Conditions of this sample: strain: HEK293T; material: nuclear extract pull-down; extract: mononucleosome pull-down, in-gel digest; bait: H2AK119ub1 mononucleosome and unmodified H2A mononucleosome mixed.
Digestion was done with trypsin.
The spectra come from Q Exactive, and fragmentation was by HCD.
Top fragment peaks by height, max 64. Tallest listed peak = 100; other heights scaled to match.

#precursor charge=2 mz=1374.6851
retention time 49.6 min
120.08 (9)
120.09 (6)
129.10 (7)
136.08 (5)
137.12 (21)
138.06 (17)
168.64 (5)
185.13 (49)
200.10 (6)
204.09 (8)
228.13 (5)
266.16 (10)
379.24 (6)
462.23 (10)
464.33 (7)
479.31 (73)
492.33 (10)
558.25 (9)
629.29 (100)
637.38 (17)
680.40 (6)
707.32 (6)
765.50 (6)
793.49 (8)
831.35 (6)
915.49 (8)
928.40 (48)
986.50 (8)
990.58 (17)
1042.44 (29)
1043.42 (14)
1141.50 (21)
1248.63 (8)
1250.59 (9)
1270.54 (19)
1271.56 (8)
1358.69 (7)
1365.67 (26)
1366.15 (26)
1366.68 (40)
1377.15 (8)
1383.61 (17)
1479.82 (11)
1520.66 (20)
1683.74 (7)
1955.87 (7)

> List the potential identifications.
1. K[+8.0142]IEISTIASNYHLEVNPSDAGNSDR[+10.0083]: 99%

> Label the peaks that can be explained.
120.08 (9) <unassigned>
120.09 (6) <unassigned>
129.10 (7) <unassigned>
136.08 (5) <Y immonium>
137.12 (21) <unassigned>
138.06 (17) <unassigned>
168.64 (5) <unassigned>
185.13 (49) <y1>
200.10 (6) <unassigned>
204.09 (8) <unassigned>
228.13 (5) <unassigned>
266.16 (10) <unassigned>
379.24 (6) <b3>
462.23 (10) <unassigned>
464.33 (7) <a4>
479.31 (73) <unassigned>
492.33 (10) <b4>
558.25 (9) <y5>
629.29 (100) <y6>
637.38 (17) <unassigned>
680.40 (6) <b6>
707.32 (6) <unassigned>
765.50 (6) <unassigned>
793.49 (8) <b7>
831.35 (6) <y8>
915.49 (8) <unassigned>
928.40 (48) <y9>
986.50 (8) <unassigned>
990.58 (17) <unassigned>
1042.44 (29) <y10>
1043.42 (14) <unassigned>
1141.50 (21) <y11>
1248.63 (8) <unassigned>
1250.59 (9) <unassigned>
1270.54 (19) <y12>
1271.56 (8) <unassigned>
1358.69 (7) <unassigned>
1365.67 (26) <prec-18^2+>
1366.15 (26) <prec-17^2+>
1366.68 (40) <unassigned>
1377.15 (8) <unassigned>
1383.61 (17) <unassigned>
1479.82 (11) <unassigned>
1520.66 (20) <unassigned>
1683.74 (7) <y15>
1955.87 (7) <y18>

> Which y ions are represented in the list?
y1, y5, y6, y8, y9, y10, y11, y12, y15 and y18.